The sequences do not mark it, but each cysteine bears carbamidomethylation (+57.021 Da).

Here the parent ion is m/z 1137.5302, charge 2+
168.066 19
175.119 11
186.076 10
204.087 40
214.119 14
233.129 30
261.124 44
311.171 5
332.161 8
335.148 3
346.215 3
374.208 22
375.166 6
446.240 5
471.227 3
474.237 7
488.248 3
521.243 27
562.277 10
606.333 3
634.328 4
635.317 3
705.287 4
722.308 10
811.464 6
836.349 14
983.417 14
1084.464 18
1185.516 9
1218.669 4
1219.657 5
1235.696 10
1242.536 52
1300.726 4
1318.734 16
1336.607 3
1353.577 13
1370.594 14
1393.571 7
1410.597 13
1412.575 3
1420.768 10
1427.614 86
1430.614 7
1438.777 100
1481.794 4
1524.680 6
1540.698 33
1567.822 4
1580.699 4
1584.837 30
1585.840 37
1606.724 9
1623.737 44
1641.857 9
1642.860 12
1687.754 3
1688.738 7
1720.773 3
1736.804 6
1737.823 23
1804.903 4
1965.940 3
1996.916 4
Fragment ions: 175.119 [y1 +R], 335.148 [y2 +C], 562.277 [y5 +GGL], 722.308 [y6 +C], 836.349 [y7 +N], 983.417 [y8 +F], 1084.464 [y9 +T], 1185.516 [y10 +T], 1242.536 [y11 +G], 1370.594 [y12 +Q], 1427.614 [y13 +G], 1540.698 [y14 +I], 214.119 [b2 +VN], 311.171 [b3 +P], 474.237 [b4 +Y], 705.287 [y6-NH3], 1353.577 [y12-NH3], 1410.597 [y13-NH3], 1623.737 [y15-CH4SO], 446.240 [a4], 374.208 [internal-PYI], 375.166 [internal-NPY], 488.248 [internal-NPYI], 521.243 [internal-PYIM(ox)], 634.328 [internal-PYIM(ox)I]
Likeliest peptide: VNPYIM(ox)IGQGTTFNCGGLCR, high
Elemental formula: C96H152N28O30S3; Calculated monoisotopic mass: 2273.0391 Da; Mass error: +3.0 ppm; Share of listed intensity explained: 46%; Precursor neutral mass: 2273.046 Da

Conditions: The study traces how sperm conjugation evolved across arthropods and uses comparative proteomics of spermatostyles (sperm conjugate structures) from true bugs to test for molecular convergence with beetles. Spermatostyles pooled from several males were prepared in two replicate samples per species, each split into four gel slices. Digestion protease: trypsin. The mass spectrometer used for acquisition was Orbitrap Fusion Lumos.